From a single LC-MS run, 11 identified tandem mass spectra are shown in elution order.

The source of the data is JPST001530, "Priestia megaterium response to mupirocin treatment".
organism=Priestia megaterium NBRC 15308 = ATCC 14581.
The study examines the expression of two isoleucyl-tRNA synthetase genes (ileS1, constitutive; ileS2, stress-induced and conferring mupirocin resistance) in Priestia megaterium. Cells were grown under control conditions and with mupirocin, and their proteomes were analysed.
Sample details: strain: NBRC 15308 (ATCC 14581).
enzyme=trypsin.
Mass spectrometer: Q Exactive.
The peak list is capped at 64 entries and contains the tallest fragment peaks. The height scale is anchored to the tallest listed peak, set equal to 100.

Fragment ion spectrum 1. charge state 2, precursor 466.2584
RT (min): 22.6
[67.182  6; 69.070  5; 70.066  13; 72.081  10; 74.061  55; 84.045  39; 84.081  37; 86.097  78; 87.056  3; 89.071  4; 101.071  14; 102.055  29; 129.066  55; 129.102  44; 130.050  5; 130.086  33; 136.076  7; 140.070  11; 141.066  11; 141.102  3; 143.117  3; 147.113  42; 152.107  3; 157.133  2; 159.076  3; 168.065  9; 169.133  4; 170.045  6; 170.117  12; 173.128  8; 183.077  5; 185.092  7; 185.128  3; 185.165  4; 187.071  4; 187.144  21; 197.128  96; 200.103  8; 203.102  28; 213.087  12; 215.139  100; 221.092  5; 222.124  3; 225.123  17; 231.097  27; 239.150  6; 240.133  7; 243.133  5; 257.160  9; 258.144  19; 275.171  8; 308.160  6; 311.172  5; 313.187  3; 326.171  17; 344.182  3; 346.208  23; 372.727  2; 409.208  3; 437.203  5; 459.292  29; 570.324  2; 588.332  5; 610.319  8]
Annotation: 147.113 [y1 +K], 275.171 [y2 +Q], 346.208 [y3 +A], 459.292 [y4 +L], 588.332 [y5 +E], 243.133 [b2 +EI], 344.182 [b3 +T], 129.102 [y1-H2O], 130.086 [y1-NH3], 257.160 [y2-H2O], 258.144 [y2-NH3], 570.324 [y5-H2O], 225.123 [b2-H2O], 326.171 [b3-H2O], 102.055 [a1], 215.139 [a2], 313.187 [internal-LAQ], 74.061 [immonium T], 84.045 [immonium E-H2O], 84.081 [immonium K-NH3], 86.097 [immonium L/I], 101.071 [immonium Q]
Best candidate: EITELAQK - 0.99
Precursor error: +0.0 ppm | Explained intensity: 58% | Protein: Dihydrolipoamide acetyltransferase component of pyruvate dehydrogenase complex (BG04_1355, A0A0B6AQP5)

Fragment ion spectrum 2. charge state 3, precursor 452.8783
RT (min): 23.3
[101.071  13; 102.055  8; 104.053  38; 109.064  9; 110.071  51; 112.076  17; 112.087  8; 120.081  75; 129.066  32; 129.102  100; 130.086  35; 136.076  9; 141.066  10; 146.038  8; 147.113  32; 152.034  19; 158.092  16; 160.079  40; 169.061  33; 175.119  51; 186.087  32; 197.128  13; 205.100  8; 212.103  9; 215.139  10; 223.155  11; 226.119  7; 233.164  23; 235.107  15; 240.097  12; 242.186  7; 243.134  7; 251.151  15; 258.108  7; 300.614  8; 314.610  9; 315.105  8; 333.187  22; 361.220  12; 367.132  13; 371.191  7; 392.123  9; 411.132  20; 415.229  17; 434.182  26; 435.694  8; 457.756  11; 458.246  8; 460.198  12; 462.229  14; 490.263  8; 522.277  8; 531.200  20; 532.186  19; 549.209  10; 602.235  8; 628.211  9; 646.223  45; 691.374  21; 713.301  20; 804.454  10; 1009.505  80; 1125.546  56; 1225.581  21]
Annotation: 175.119 [y1 +R], 361.220 [y3 +SV], 490.263 [y4 +E], 1009.505 [y8], 1225.581 [y10 +TD], 434.182 [b7++], 158.092 [y1-NH3], 205.100 [a2], 102.055 [immonium E], 104.053 [immonium M], 112.087 [immonium R-NH3], 120.081 [immonium F]
Best candidate: MTDFSREESVR - 0.95
Precursor error: -0.7 ppm | Explained intensity: 27% | Protein: GTPase Obg (cgtA, A0A0B6AUJ4)

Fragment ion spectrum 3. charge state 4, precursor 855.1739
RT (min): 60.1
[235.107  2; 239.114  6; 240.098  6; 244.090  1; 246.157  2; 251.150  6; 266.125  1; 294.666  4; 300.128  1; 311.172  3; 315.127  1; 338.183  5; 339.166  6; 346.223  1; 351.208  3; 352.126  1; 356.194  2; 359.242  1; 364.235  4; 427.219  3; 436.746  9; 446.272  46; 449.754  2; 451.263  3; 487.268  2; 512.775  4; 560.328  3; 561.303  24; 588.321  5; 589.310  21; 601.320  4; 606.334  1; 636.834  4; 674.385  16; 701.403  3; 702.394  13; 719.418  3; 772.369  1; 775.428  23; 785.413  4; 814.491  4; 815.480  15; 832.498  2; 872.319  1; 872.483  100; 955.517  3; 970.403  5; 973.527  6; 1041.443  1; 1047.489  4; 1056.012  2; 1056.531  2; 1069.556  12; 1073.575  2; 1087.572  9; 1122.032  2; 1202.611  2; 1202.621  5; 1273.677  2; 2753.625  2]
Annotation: 246.157 [y2 +AR], 359.242 [y3 +L], 446.272 [y4 +S], 561.303 [y5 +D], 674.385 [y6 +L], 775.428 [y7 +T], 872.483 [y8 +P], 436.746 [y8++], 973.527 [y9 +T], 487.268 [y9++], 1087.572 [y10 +N], 636.834 [y12++ +NA], 356.194 [b3 +QQV], 606.334 [b5 +LH], 719.418 [b6 +L], 832.498 [b7 +L], 955.517 [y9-H2O], 1069.556 [y10-H2O], 772.369 [y16-NH3++], 239.114 [b2-H2O], 240.098 [b2-NH3], 338.183 [b3-H2O], 339.166 [b3-NH3], 451.263 [b4-H2O], 588.321 [b5-H2O], 589.310 [b5-NH3], 294.666 [b5-H2O++], 701.403 [b6-H2O], 702.394 [b6-NH3], 351.208 [b6-H2O++], 814.491 [b7-H2O], 815.480 [b7-NH3], 1073.575 [b10-NH3], 1202.621 [b11-NH3], 601.320 [b11-H2O++], 1273.677 [b12-NH3], 1122.032 [b23-NH3++], 251.150 [internal-LH], 266.125 [internal-HQ], 300.128 [internal-NAN], 315.127 [internal-NEA], 364.235 [internal-LHL], 427.219 [internal-PTLD]
Best candidate: QQVLHLLGSNEAASSHQGGGSSNANTPTLDSLAR - 0.90
Precursor error: -0.1 ppm | Explained intensity: 91% | Protein: Negative regulator of genetic competence ClpC/MecB (clpC, A0A0B6AUG9)

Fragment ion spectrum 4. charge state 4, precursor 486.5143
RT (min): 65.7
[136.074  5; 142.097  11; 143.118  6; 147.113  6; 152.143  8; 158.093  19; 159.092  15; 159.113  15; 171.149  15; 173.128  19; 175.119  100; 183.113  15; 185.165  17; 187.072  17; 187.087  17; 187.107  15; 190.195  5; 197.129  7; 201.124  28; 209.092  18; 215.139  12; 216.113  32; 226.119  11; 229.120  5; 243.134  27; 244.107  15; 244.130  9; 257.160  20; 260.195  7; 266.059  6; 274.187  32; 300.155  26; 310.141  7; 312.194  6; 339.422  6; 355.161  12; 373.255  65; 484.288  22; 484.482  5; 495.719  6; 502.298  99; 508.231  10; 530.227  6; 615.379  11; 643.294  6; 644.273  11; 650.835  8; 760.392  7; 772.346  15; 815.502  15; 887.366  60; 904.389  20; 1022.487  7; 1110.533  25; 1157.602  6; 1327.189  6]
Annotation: 175.119 [y1 +R], 274.187 [y2 +V], 373.255 [y3 +V], 502.298 [y4 +E], 615.379 [y5 +L], 815.502 [y7 +SL], 244.107 [b2 +GW], 643.294 [b5 +NRE], 887.366 [b7 +ED], 508.231 [b8++ +K], 158.093 [y1-NH3], 257.160 [y2-NH3], 484.288 [y4-H2O], 1110.533 [b9-H2O], 216.113 [a2], 173.128 [internal-IS-CO], 183.113 [internal-IS-H2O], 201.124 [internal-IS], 215.139 [internal-LE-CO], 229.120 [internal-EV], 243.134 [internal-LE], 244.130 [internal-DK], 159.092 [immonium W]
Best candidate: GWNREEDKISLLEVVR - 0.99
Precursor error: +0.4 ppm | Explained intensity: 66% | Protein: malate dehydrogenase (oxaloacetate-decarboxylating) (BG04_4361, A0A0B6AWL7)

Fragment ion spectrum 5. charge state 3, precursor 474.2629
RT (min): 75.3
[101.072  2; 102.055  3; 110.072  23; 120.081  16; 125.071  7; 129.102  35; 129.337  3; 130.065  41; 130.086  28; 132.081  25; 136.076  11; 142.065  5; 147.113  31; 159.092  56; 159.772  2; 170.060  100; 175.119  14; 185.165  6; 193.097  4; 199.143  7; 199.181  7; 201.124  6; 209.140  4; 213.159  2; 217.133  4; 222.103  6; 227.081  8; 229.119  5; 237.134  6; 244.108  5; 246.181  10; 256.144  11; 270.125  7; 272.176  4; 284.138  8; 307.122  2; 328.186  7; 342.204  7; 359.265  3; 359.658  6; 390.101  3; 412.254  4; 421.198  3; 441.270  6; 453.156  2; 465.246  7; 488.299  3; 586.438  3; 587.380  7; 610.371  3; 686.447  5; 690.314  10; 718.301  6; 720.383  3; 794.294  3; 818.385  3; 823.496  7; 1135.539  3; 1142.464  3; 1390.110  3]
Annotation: 147.113 [y1 +K], 246.181 [y2 +V], 359.265 [y3 +I], 587.380 [y5 +VE], 686.447 [y6 +V], 823.496 [y7 +H], 412.254 [y7++], 244.108 [b2 +WG], 129.102 [y1-H2O], 130.086 [y1-NH3], 328.186 [internal-VVE], 342.204 [internal-VEI], 421.198 [internal-PWH], 441.270 [internal-VVEI], 465.246 [internal-HVVE], 102.055 [immonium E], 110.072 [immonium H], 159.092 [immonium W]
Best candidate: WGAPWHVVEIVK - 0.99
Precursor error: +0.4 ppm | Explained intensity: 40% | Protein: HAD hydrolase, IIB family protein (BG04_2963, A0A0B6AMM6)

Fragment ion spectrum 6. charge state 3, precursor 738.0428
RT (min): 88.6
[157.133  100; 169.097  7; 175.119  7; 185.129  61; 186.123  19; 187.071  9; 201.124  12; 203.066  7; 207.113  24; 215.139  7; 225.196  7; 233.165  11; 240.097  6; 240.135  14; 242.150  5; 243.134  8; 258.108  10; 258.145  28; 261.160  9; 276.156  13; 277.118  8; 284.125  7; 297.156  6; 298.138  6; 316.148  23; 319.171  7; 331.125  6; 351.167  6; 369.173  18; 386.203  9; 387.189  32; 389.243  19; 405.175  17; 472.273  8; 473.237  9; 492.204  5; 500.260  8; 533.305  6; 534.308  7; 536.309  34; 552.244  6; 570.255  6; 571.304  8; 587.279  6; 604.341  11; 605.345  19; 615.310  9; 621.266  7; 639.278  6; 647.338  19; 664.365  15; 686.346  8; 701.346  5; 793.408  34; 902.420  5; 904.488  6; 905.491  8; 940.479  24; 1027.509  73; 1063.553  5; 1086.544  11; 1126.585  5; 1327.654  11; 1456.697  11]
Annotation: 276.156 [y2 +EK], 389.243 [y3 +L], 536.309 [y4 +F], 664.365 [y5 +Q], 793.408 [y6 +E], 940.479 [y7 +F], 1027.509 [y8 +S], 1126.585 [y9 +V], 1327.654 [y11 +SN], 1456.697 [y12 +E], 185.129 [b2 +AL], 387.189 [b4 +SD], 571.304 [b6 +IA], 1086.544 [b11], 258.145 [y2-H2O], 647.338 [y5-NH3], 369.173 [b4-H2O], 157.133 [a2], 186.123 [internal-GK], 201.124 [internal-LS], 203.066 [internal-SD], 215.139 [internal-LE-CO], 233.165 [internal-FL-CO], 240.097 [internal-EQ-H2O], 242.150 [internal-IAG], 243.134 [internal-LE], 258.108 [internal-EQ], 261.160 [internal-FL], 277.118 [internal-FE], 298.138 [internal-LSD-H2O], 316.148 [internal-LSD], 331.125 [internal-ESN], 386.203 [internal-AGKE], 405.175 [internal-FEQ], 552.244 [internal-FEQF]
Best candidate: ALSDIAGKESNVSFEQFLEK - 0.99
Precursor error: +0.3 ppm | Explained intensity: 74% | Protein: 5'-methylthioadenosine/S-adenosylhomocysteine nucleosidase (mtnN, A0A0B6AI71)

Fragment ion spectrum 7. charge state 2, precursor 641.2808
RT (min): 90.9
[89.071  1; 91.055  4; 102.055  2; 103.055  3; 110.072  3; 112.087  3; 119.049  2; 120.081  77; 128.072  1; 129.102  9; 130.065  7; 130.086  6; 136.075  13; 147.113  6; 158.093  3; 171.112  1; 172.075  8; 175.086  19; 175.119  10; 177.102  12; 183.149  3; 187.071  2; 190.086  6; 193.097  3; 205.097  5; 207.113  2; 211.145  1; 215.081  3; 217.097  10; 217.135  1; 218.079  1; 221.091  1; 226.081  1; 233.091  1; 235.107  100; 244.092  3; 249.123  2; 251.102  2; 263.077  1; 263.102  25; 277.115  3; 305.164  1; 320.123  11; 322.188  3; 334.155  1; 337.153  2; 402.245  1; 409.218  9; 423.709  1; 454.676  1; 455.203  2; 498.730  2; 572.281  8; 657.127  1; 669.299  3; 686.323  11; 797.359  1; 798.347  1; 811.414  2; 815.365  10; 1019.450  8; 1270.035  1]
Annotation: 175.119 [y1 +R], 322.188 [y2 +F], 409.218 [y3 +S], 572.281 [y4 +Y], 686.323 [y5 +N], 815.365 [y6 +E], 1019.450 [y8 +GF], 263.102 [b2 +DF], 320.123 [b3 +G], 158.093 [y1-NH3], 305.164 [y2-NH3], 669.299 [y5-NH3], 797.359 [y6-H2O], 798.347 [y6-NH3], 235.107 [a2], 177.102 [internal-FG-CO], 205.097 [internal-FG], 226.081 [internal-EN-H2O], 233.091 [internal-YS-H2O], 244.092 [internal-EN], 249.123 [internal-FE-CO], 251.102 [internal-YS], 277.115 [internal-FE], 102.055 [immonium E], 112.087 [immonium R-NH3], 120.081 [immonium F], 136.075 [immonium Y]
Best candidate: DFGFENYSFR - 0.99
Precursor error: +0.7 ppm | Explained intensity: 73% | Protein: Threonine--tRNA ligase (thrS, A0A0B6AR13)

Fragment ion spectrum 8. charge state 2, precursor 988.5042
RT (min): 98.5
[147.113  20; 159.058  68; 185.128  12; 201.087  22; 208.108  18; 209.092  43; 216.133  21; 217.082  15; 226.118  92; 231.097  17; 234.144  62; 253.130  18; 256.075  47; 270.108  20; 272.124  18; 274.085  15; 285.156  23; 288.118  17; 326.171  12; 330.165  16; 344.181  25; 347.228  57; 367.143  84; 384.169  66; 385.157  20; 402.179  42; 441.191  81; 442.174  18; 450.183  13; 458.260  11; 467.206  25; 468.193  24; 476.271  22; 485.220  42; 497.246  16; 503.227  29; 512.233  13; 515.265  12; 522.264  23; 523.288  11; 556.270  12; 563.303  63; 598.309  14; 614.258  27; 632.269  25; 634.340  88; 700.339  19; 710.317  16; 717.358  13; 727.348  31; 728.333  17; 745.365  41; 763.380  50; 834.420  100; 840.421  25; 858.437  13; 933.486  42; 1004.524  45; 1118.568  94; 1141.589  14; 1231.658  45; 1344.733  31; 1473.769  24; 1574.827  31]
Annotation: 147.113 [y1 +K], 234.144 [y2 +S], 347.228 [y3 +L], 476.271 [y4 +E], 1231.658 [y12], 1344.733 [y13 +L], 1473.769 [y14 +E], 503.227 [b4], 632.269 [b5 +E], 216.133 [y2-H2O], 458.260 [y4-H2O], 485.220 [b4-H2O], 614.258 [b5-H2O], 727.348 [b6-H2O], 728.333 [b6-NH3], 556.270 [b10-H2O++], 330.165 [internal-SEL]
Best candidate: (+42.01)-MNKSELVDAVATQAELSK - 0.85
Precursor error: +0.3 ppm | Explained intensity: 24% | Protein: DNA-binding protein HU (hup, A0A0B6AQ14)

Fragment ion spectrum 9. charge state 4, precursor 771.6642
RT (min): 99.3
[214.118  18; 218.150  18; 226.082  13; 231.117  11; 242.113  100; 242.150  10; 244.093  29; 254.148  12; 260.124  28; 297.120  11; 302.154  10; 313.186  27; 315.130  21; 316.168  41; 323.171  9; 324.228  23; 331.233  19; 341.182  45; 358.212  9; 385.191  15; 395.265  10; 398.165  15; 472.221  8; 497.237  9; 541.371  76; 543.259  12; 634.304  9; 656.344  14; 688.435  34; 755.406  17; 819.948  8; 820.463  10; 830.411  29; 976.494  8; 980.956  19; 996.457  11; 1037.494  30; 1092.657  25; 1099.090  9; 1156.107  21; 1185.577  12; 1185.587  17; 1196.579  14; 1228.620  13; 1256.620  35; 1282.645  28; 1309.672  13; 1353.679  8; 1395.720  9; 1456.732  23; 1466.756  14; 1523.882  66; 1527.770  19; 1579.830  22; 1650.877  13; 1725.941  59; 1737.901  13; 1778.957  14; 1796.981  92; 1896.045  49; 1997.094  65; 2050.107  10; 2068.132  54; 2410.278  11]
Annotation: 218.150 [y2 +AK], 331.233 [y3 +I], 541.371 [y5 +PL], 688.435 [y6 +F], 1092.657 [y10], 1523.882 [y13 +FQR], 1725.941 [y15 +SD], 1796.981 [y16 +A], 1896.045 [y17 +V], 1997.094 [y18 +T], 2068.132 [y19 +A], 1099.090 [y20++ +E], 1156.107 [y21++ +N], 2410.278 [y22 +V], 260.124 [b3 +SAT], 1778.957 [y16-H2O], 2050.107 [y19-H2O], 242.113 [b3-H2O], 341.182 [b4-H2O], 472.221 [b5-H2O], 543.259 [b6-H2O], 656.344 [b7-H2O], 755.406 [b8-H2O], 214.118 [internal-VN], 226.082 [internal-NE-H2O], 231.117 [internal-VM], 244.093 [internal-NE], 297.120 [internal-NEA-H2O], 302.154 [internal-VMA], 315.130 [internal-NEA], 316.168 [internal-MAL], 324.228 [internal-PLI], 358.212 [internal-IFP], 395.265 [internal-PLIA]
Best candidate: SATVMALVNEATVASDFQRPGHIFPLIAK - 0.99
Precursor error: +0.1 ppm | Explained intensity: 69% | Protein: Riboflavin biosynthesis protein RibBA (ribA, A0A0B6AJV5)

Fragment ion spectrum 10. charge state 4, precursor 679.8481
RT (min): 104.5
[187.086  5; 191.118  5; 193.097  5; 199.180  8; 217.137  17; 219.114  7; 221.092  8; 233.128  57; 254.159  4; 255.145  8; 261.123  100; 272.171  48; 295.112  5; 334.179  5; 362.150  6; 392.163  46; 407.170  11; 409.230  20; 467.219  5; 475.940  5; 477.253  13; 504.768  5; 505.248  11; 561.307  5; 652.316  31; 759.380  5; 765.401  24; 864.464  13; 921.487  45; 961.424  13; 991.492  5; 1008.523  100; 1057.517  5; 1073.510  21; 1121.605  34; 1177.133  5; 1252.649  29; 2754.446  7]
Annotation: 272.171 [y2 +PR], 409.230 [y3 +H], 652.316 [y5 +NE], 765.401 [y6 +L], 864.464 [y7 +V], 921.487 [y8 +G], 1008.523 [y9 +S], 504.768 [y9++], 1121.605 [y10 +I], 561.307 [y10++], 1252.649 [y11 +M], 254.159 [y2-H2O], 255.145 [y2-NH3], 991.492 [y9-NH3], 961.424 [b7-NH3], 1073.510 [b8-H2O], 193.097 [internal-GY-CO], 221.092 [internal-GY], 233.128 [internal-PY-CO], 261.123 [internal-PY], 295.112 [internal-YM], 334.179 [internal-GYI], 392.163 [internal-PYM], 407.170 [internal-WGY], 505.248 [internal-IPYM]
Best candidate: QKWEWGYIIPYMISGVLNEHPR - 0.90
Precursor error: +0.0 ppm | Explained intensity: 88% | Protein: HMGL-like family protein (BG04_4046, A0A0B6ALK5)

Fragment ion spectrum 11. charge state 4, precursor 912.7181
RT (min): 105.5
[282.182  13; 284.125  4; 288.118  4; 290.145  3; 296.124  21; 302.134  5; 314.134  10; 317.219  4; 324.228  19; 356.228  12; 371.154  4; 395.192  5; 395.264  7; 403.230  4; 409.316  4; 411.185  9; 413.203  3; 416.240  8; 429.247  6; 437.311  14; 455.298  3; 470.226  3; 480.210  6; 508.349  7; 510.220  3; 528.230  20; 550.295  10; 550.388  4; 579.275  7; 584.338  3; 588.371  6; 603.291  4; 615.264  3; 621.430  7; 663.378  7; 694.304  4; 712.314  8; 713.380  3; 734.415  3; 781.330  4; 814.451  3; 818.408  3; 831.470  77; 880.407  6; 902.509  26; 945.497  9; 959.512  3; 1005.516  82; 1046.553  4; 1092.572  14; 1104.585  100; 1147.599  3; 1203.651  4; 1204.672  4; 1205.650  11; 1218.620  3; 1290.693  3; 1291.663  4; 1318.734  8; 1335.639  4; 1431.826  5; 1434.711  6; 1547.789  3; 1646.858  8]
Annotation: 290.145 [y2 +DR], 403.230 [y3 +L], 550.295 [y4 +F], 663.378 [y5 +L], 734.415 [y6 +A], 831.470 [y7 +P], 416.240 [y7++], 902.509 [y8 +A], 1005.516 [y9 +C], 1104.585 [y10 +V], 1203.651 [y11 +V], 1290.693 [y12 +S], 1547.789 [b15], 1646.858 [b16 +V], 814.451 [y7-NH3], 282.182 [b3-H2O], 284.125 [internal-EAT-H2O], 288.118 [internal-SEA], 296.124 [internal-SPE-H2O], 302.134 [internal-EAT], 314.134 [internal-SPE], 356.228 [internal-VKGA], 411.185 [internal-PSPE], 413.203 [internal-PESV], 429.247 [internal-PALF], 528.230 [internal-PESVD], 615.264 [internal-PESVDS]
Best candidate: VLSEATSFVEEVKGAVPSPESVDSVVCAPALFLDR - 0.90
Precursor error: -0.2 ppm | Explained intensity: 68% | Protein: Triosephosphate isomerase (tpiA, A0A0B6AIL8)
Probable second peptide in the scan: AIPIILIFNNEGTLLGK [z=2] - 317.219 [y3], 395.264 [b4], 508.349 [b5], 588.371 [y6], 621.430 [b6], 945.497 [y9], 1092.572 [y10], 1205.650 [y11], 1318.734 [y12]